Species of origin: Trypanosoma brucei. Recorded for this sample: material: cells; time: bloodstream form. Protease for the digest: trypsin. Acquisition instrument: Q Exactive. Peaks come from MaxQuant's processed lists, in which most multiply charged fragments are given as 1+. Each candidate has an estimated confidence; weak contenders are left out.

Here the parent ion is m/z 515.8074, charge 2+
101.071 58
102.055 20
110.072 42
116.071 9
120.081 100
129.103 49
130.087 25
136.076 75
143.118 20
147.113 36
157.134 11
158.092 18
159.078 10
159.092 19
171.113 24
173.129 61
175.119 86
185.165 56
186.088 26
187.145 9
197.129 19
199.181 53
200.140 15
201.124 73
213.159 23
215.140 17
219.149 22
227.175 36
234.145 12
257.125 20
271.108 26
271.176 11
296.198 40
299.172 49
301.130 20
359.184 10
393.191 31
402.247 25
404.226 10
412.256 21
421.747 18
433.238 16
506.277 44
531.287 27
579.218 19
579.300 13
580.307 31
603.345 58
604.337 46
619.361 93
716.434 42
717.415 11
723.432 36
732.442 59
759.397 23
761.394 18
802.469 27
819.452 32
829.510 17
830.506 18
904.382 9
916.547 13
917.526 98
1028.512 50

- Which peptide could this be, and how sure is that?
  IGQILLSMR
ID confidence: 99%
Alternatives: none

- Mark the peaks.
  {"y1": 175.119, "y3": 393.191, "y4": 506.277, "y5": 619.361, "y6": 732.442, "y8": 917.526, "b2": 171.113, "b3": 299.172, "b4": 412.256, "y1-NH3": 158.092, "y7-H2O++": 421.747, "a2": 143.118, "a3": 271.176, "immonium Q": 101.071}

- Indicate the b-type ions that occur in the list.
  b2, b3 and b4.

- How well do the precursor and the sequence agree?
  Calc. m/z 515.8075, error -0.2 ppm.

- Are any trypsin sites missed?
  No missed cleavages.